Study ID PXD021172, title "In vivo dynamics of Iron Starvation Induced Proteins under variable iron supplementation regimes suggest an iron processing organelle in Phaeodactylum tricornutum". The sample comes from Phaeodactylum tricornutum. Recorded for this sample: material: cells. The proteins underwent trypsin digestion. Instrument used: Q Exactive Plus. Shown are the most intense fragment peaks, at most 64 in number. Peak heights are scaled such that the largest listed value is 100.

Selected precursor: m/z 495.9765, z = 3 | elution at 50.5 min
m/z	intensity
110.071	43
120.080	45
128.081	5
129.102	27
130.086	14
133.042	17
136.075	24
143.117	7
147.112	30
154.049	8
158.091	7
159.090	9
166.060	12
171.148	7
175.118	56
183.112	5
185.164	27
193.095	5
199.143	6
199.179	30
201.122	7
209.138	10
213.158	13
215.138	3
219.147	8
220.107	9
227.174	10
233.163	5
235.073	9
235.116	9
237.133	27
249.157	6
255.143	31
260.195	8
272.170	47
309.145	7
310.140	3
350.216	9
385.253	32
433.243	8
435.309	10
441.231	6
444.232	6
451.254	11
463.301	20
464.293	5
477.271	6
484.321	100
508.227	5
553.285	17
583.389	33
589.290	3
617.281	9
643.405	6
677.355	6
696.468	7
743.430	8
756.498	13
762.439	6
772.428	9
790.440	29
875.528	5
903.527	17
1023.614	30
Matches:
1. LIVHPTELVVIPR (99%)
Elemental formula: C70H120N18O17 | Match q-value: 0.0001 | Organism: Phaeodactylum tricornutum | Neutral mass: 1484.908 Da | Order not shown by the fragments: V3-H4, P5-E7
Peak labels:
110.071  immonium H
158.091  y1-NH3
171.148  int. VV-CO
175.118  y1
185.164  int. IV-CO
199.143  int. VV
199.179  a2
209.138  int. VH-CO
213.158  int. IV
227.174  b2
235.116  int. HP
237.133  int. VH
255.143  y2-NH3
272.170  y2
350.216  int. IVH
385.253  y3
441.231  int. PTEL
463.301  b4
484.321  y4
583.389  y5
696.468  y6
772.428  b7-H2O
790.440  b7
875.528  a8
903.527  b8
1023.614  y9